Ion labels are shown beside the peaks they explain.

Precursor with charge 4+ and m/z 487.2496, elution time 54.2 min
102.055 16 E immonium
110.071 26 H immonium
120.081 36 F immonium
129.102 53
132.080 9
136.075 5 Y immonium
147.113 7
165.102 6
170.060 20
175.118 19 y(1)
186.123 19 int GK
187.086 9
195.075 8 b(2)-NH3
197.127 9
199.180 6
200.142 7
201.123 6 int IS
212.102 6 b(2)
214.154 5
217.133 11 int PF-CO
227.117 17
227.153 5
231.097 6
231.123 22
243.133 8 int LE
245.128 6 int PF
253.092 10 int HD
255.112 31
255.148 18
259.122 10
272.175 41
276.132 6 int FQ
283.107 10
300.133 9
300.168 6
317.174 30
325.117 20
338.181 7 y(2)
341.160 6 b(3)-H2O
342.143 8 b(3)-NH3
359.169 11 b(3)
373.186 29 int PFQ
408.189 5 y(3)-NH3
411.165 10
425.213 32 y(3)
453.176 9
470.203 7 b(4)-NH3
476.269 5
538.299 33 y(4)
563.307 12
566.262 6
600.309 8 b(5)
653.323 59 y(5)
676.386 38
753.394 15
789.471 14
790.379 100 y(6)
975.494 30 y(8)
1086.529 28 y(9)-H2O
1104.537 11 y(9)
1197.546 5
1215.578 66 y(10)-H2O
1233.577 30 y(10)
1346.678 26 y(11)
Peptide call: NPFQILEEGKHDISYR
Probability correct: 99%
Could also be: none close
PTMs: none
Chemical formula: C87H132N24O27
Calculated mass: 1944.9694 Da
Precursor error: -0.0 ppm
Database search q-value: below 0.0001

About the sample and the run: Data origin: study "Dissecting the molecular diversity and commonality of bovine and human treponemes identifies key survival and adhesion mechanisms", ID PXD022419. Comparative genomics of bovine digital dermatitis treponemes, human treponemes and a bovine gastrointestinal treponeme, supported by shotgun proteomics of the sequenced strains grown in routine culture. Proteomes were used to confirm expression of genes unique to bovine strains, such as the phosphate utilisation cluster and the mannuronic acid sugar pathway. The proteins underwent trypsin digestion. Measured on Q Exactive.